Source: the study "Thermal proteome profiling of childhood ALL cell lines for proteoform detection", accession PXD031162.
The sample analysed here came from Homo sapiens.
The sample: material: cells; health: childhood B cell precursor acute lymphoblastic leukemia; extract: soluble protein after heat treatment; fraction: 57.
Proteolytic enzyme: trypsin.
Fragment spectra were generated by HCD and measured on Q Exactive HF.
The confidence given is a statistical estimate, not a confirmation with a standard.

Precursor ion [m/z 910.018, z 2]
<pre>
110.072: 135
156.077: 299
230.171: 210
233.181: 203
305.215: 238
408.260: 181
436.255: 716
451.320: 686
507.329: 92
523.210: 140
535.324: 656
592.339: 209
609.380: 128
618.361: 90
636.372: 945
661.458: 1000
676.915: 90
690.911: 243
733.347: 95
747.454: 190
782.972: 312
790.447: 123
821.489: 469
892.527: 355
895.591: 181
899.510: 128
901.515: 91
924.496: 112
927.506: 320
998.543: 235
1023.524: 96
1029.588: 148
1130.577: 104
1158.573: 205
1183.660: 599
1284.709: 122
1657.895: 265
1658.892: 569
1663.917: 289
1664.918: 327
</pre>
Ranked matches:
- [TMTpro]-MVTPGHAC[Carbamidomethyl]PIK[TMTpro] (99%)
Formula: C68[13C]14H137N17[15N]4O20S2
Monoisotopic mass: 1818.0141 Da
Intensity explained: 68%
Bonds covered: 8 of 10
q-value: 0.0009
Protein: Fructose-bisphosphate aldolase C (ALDOC, P09972)
Location: 233-243
Measured neutral mass: 1818.021 Da
Ion assignments:
- 110.07: imm. H
- 305.22: whole tag
- 408.26: a1
- 436.26: b1
- 451.32: y1
- 507.33: a2
- 523.21: int. PGHAC[Carbamidomethyl]
- 535.32: b2
- 592.34: y8^2
- 618.36: b3-18
- 636.37: b3
- 661.46: y3
- 790.45: b5
- 821.49: y4
- 892.53: y5
- 899.51: a6
- 927.51: b6
- 998.54: b7
- 1029.59: y6
- 1130.58: a8
- 1158.57: b8
- 1183.66: y8
- 1284.71: y9